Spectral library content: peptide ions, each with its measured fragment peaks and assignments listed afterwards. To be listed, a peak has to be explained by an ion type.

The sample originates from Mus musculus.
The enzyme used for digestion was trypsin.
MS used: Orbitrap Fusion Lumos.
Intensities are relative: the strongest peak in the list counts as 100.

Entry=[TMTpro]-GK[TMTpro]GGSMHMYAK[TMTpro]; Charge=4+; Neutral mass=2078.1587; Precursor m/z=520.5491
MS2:
104.053 <8> = M immonium
110.072 <100> = H immonium
136.076 <6> = Y immonium
269.106 <3> = int MH
451.323 <16> = y1
454.796 <5> = b4(2+)
489.307 <4> = b5-H2O(2+)
498.312 <44> = b5(2+)
522.360 <20> = y2
554.826 <5> = b6-H2O(2+)
563.833 <50> = b6(2+)
632.364 <6> = b7(2+)
685.423 <17> = y3
816.462 <7> = y4
Confidence in the match: very strong, 99%

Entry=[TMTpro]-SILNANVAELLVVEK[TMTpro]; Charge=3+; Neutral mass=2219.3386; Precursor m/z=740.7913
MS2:
102.056 <26> = E immonium
305.214 <20> = cleaved tag
451.320 <100> = y1
505.331 <40> = b2
562.357 <25> = y2-H2O
580.367 <52> = y2
618.418 <45> = b3
679.437 <60> = y3
732.465 <35> = b4
778.494 <21> = y4
803.495 <19> = b5
917.546 <66> = b6
1016.605 <23> = b7
Confidence in the match: very strong, 99%

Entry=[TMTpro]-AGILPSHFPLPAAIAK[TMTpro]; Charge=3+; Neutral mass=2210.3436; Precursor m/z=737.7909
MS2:
110.072 <100> = H immonium
120.081 <9> = F immonium
141.103 <7> = int PA-CO
169.098 <9> = int PA
183.151 <8> = int LP-CO
211.145 <5> = int LP
240.136 <19> = int PAA
245.130 <5> = int FP
305.216 <21> = cleaved tag
322.152 <3> = int PSH
353.221 <5> = int LPAA
376.252 <6> = b1
433.275 <10> = b2
451.323 <29> = y1
481.793 <13> = b7-H2O(2+)
490.799 <20> = b7(2+)
518.366 <10> = a3
522.359 <33> = y2
546.359 <45> = b3
564.335 <6> = b8(2+)
631.449 <4> = a4
635.448 <14> = y3
659.443 <92> = b4
706.485 <13> = y4
719.436 <4> = y11-H2O(2+)
777.524 <8> = y5
815.531 <5> = a6
824.513 <3> = y13-H2O(2+)
825.522 <20> = b6-H2O
843.529 <44> = b6
874.571 <31> = y6
952.590 <4> = a7
980.589 <7> = b7
1084.702 <8> = y8
Confidence in the match: very strong, 99%

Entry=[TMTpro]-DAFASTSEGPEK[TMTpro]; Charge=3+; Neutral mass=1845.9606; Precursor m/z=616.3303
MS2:
102.055 <7> = E immonium
120.081 <35> = F immonium
155.082 <14> = int GP
161.093 <4> = int ST-CO
171.077 <14> = int ST-H2O
189.088 <8> = int ST
199.072 <4> = int SE-H2O
199.109 <9> = int PE-CO
217.083 <8> = int SE
227.104 <8> = int PE
284.126 <4> = int EGP
305.216 <12> = cleaved tag
330.208 <8> = y3-H2O(2+)
339.213 <30> = y3(2+)
420.243 <19> = b1
451.322 <62> = y1
491.281 <64> = b2
562.355 <18> = y2-H2O
580.365 <48> = y2
610.352 <14> = a3
638.349 <100> = b3
677.417 <44> = y3
681.391 <9> = a4
709.387 <65> = b4
734.437 <35> = y4
768.422 <5> = a5
778.410 <25> = b5-H2O
796.422 <19> = b5
863.476 <3> = y5
879.458 <8> = b6-H2O
897.471 <5> = b6
966.490 <8> = b7-H2O
984.500 <5> = b7
Confidence in the match: very strong, 99%

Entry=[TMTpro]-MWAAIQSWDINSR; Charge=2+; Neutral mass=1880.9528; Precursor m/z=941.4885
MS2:
159.092 <22> = W immonium
175.120 <37> = y1
245.127 <22> = y2-NH3
305.217 <53> = cleaved tag
436.257 <33> = b1
489.281 <100> = y4
594.341 <21> = a2
622.338 <35> = b2
693.376 <44> = b3
764.411 <46> = b4
1260.648 <36> = y11
Confidence in the match: very strong, 99%